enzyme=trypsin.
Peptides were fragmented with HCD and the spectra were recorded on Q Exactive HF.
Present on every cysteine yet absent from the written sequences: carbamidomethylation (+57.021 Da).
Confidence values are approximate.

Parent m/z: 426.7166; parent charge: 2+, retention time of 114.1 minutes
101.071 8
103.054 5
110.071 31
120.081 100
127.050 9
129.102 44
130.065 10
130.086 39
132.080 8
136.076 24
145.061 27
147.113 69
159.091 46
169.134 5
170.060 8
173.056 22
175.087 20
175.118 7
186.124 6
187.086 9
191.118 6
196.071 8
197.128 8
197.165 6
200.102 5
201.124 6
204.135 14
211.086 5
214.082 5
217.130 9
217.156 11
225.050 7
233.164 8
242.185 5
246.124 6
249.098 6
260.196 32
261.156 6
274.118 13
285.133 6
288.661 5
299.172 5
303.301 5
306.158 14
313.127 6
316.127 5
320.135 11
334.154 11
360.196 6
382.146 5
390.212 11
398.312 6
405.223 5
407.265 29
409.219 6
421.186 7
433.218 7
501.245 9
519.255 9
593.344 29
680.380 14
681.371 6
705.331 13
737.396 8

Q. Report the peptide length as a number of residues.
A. 7 residues.

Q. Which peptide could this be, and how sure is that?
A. {"DGSWFLK": "99%"}

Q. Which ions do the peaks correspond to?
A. 120.081 imm F; 147.113 y1; 159.091 imm W; 129.102 y1-H2O; 130.086 y1-NH3; 260.196 y2; 407.265 y3; 593.344 y4; 145.061 a2; 173.056 b2; 680.380 y5; 306.158 WF-CO internal; 274.118 SW internal; 334.154 WF internal; 737.396 y6; 421.186 SWF internal; 360.196 y6-H2O^2+; 246.124 SW-CO internal; 288.661 y4-NH3^2+; 242.185 y2-H2O

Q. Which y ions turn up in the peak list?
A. y1, y2, y3, y4, y5 and y6.

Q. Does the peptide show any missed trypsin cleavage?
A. Zero.

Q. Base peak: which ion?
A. You are looking at imm F at m/z 120.081, which corresponds to the immonium ion of phenylalanine.

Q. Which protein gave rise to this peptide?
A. Disks large-associated protein 2 (DLGAP2, Q9P1A6), residues 866 to 872.